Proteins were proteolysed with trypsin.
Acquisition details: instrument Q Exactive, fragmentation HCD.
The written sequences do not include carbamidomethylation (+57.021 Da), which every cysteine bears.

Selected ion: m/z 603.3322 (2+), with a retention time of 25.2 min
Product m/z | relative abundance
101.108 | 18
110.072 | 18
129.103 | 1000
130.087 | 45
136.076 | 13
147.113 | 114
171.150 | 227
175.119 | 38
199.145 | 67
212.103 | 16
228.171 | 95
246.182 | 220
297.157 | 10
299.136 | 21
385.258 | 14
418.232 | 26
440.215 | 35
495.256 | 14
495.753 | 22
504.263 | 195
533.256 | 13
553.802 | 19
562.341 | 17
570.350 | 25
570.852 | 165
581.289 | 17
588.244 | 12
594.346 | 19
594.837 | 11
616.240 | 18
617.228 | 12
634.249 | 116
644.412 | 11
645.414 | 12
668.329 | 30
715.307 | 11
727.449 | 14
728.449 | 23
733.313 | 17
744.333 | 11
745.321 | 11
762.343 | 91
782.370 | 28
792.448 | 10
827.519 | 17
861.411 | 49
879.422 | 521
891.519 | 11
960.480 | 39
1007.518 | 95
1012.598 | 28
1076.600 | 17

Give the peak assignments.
{"147.11": "y1", "246.18": "y2", "418.23": "y4", "581.29": "y5", "668.33": "y6", "782.37": "y7", "879.42": "y8", "440.22": "y8^2+", "1007.52": "y9", "504.26": "y9^2+", "553.80": "y10^2+", "199.15": "b2", "960.48": "b9", "129.10": "y1-18", "130.09": "y1-17", "228.17": "y2-18", "861.41": "y8-18", "495.26": "y9-18^2+", "495.75": "y9-17^2+", "171.15": "a2", "212.10": "PN internal", "299.14": "PNS internal", "634.25": "PNSYGD internal", "101.11": "imm(K)", "136.08": "imm(Y)"}

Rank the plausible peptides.
VVKPNSYGDVK [very high, 99%]

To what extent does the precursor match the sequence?
The calculated m/z equals 603.3299; accordingly, the error equals +3.9 ppm.

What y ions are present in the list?
y1, y2, y4, y5, y6, y7, y8, y9 and y10.